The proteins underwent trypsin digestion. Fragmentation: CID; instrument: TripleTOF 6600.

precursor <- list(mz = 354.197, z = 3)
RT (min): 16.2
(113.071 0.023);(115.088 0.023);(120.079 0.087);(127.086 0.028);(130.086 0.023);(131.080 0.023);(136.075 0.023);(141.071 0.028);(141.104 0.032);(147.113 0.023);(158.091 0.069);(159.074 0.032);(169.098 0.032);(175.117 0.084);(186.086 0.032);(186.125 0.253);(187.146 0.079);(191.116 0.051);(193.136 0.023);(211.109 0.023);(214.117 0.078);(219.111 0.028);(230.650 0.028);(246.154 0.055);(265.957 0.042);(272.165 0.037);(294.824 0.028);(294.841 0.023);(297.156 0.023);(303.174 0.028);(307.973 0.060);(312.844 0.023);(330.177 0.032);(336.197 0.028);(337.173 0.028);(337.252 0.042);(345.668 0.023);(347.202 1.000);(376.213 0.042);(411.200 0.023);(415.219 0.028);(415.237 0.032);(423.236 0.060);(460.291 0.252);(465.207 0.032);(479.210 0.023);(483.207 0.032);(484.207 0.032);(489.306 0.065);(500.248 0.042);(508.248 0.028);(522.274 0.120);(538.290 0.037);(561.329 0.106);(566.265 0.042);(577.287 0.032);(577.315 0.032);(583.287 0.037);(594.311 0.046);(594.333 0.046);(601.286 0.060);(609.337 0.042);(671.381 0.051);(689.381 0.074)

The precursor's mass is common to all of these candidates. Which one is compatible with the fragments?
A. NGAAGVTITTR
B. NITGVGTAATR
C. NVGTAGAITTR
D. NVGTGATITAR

D

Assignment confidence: 99%
Fragment matches: 347.202 y(3) | 186.125 a(2) | 460.291 y(4) | 561.329 y(5) | 175.117 y(1) | 214.117 b(2) | 689.381 y(7) | 158.091 y(1)-NH3 | 601.286 b(7) | 246.154 y(2) | 671.381 y(7)-H2O | 500.248 b(6) | 272.165 y(5)-H2O 2+ | 583.287 b(7)-H2O | 159.074 int. GT | 330.177 y(3)-NH3 | 415.237 y(9)-H2O 2+ | 483.207 b(6)-NH3 | 230.650 y(4) 2+ | 336.197 y(7)-H2O 2+ | 131.080 int. GT-CO | 411.200 b(5)-H2O